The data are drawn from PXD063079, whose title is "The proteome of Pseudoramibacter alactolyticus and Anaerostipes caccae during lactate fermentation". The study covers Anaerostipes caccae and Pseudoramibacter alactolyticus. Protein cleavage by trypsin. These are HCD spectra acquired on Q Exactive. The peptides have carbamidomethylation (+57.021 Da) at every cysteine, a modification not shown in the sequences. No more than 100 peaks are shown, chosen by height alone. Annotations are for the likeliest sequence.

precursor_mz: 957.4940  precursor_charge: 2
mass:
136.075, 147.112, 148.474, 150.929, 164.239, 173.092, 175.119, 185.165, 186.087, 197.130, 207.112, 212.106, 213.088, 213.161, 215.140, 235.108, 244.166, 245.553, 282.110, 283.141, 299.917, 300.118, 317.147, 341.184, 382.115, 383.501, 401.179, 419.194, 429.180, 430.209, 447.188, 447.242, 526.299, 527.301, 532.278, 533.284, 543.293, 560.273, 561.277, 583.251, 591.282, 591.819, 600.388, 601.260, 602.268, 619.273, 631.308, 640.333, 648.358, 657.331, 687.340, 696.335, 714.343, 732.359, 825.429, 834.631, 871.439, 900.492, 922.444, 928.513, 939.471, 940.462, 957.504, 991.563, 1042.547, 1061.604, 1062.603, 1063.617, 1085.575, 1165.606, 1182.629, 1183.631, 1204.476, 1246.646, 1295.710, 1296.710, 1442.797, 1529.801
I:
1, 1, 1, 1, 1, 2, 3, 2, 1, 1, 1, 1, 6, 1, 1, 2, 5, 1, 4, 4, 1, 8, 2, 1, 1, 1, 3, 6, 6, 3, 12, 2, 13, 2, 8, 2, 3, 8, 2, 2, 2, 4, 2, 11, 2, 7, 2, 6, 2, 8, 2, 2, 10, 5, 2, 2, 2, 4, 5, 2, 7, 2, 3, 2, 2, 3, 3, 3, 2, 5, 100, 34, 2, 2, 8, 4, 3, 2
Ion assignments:
| m/z | ion |
|---|---|
| 147.112 | y1 |
| 173.092 | b2 |
| 186.087 | internal-GQ |
| 207.112 | internal-SF-CO |
| 213.088 | internal-PD |
| 235.108 | internal-SF |
| 244.166 | y2 |
| 282.110 | internal-PDS-H2O |
| 283.141 | internal-PGQ |
| 300.118 | internal-PDS |
| 341.184 | y3-NH3 |
| 430.209 | internal-PGQF |
| 447.188 | internal-PDSF |
| 526.299 | y5 |
| 527.301 | y5 isotope |
| 543.293 | y10++ |
| 560.273 | internal-PDSFI |
| 561.277 | internal-PDSFI isotope |
| 591.819 | y11++ |
| 601.260 | b6-H2O |
| 602.268 | b6-H2O isotope |
| 619.273 | b6 |
| 640.333 | y6 |
| 648.358 | y12++ |
| 657.331 | internal-PGQFIN |
| 714.343 | b7-H2O |
| 732.359 | b7 |
| 871.439 | y16++ |
| 900.492 | y8 |
| 1085.575 | y10 |
| 1165.606 | y11-NH3 |
| 1182.629 | y11 |
| 1183.631 | y11 isotope |
| 1295.710 | y12 |
| 1296.710 | y12 isotope |
| 1442.797 | y13 |
| 1529.801 | y14 |
Leading candidate: ATPDSFIPGQFINPANPK
Confidence: 0.99
Modified residues: none
Backbone bonds with an ion: 11 of 17
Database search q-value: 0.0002
Precursor neutral mass: 1912.973 Da